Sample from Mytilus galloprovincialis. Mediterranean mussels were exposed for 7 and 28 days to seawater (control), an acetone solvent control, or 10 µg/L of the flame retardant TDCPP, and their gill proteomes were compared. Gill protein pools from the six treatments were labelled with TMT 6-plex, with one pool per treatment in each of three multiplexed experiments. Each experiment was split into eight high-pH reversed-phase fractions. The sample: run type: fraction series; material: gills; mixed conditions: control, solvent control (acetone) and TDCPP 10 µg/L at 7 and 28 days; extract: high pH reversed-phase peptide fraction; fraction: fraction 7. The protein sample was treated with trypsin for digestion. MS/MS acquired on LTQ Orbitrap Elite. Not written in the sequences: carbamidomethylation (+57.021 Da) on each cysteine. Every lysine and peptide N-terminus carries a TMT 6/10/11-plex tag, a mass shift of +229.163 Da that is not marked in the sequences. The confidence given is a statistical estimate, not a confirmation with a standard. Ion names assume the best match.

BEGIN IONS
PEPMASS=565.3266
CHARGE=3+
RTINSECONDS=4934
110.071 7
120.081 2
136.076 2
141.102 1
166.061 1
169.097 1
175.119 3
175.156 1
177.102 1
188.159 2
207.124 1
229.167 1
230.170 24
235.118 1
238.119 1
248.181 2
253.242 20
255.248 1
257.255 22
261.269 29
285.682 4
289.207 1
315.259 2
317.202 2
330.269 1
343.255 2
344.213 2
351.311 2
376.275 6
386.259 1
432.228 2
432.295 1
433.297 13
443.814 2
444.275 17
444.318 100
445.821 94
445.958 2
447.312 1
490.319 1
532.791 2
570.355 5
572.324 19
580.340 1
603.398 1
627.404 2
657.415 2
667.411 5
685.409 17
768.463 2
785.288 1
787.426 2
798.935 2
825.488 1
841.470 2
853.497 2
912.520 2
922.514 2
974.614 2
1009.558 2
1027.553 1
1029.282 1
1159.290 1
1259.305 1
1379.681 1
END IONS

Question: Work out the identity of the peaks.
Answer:
H immonium: 110.071
whole tag: 230.170
y3^2: 285.682
b1: 344.213
y1: 376.275
y2: 433.297
y3: 570.355
b3: 572.324
a4: 657.415
y4: 667.411
b4: 685.409
y6: 841.470
b6: 853.497
b7-H2O: 922.514
y8: 1009.558
b8: 1027.553

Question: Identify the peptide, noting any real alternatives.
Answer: {"NLDLPASSPHGK": "almost certain"}

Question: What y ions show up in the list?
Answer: y1, y2, y3, y4, y6 and y8.

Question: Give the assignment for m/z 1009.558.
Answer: m/z: 1009.558 | Ion: y8 | Description: the last 8 residues (PASSPHGK), charge 1+

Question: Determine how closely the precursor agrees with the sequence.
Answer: Computed m/z 565.3261, giving +0.9 ppm error.